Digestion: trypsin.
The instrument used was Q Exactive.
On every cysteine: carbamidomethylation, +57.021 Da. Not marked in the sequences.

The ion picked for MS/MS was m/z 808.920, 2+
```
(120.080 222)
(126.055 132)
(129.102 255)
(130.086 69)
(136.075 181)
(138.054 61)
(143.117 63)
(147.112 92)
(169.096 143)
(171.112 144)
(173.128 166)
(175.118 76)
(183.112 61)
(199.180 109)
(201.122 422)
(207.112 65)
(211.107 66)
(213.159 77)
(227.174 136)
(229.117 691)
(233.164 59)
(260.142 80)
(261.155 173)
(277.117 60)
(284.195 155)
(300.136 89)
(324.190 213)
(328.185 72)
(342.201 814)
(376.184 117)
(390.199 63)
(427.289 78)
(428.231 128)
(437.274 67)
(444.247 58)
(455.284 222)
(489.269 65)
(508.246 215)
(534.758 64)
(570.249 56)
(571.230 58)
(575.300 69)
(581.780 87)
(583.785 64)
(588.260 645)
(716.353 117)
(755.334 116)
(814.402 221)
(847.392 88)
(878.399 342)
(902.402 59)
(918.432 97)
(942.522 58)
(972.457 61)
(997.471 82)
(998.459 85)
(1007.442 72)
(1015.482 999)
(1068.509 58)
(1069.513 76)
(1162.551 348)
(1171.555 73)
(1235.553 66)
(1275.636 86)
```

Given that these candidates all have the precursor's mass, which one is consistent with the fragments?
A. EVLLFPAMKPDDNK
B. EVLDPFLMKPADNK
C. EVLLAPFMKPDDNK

Option A, EVLLFPAMKPDDNK.

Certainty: high, 99%
What each peak is:
120.080: imm F
129.102: y1-H2O
130.086: y1-NH3
147.112: y1
169.096: int. PA
199.180: int. LL-CO
201.122: a2
211.107: b2-H2O
213.159: int. VL
227.174: int. LL
229.117: b2
260.142: int. MK
261.155: y2
300.136: int. PAM
324.190: b3-H2O
342.201: b3
376.184: y3
427.289: a4
428.231: int. PAMK
437.274: b4-H2O
455.284: b4
508.246: y9^2
570.249: y5-H2O
571.230: y5-NH3
581.780: y10^2
588.260: y5
716.353: y6
847.392: y7
918.432: y8
997.471: y9-H2O
998.459: y9-NH3
1015.482: y9
1162.551: y10
1275.636: y11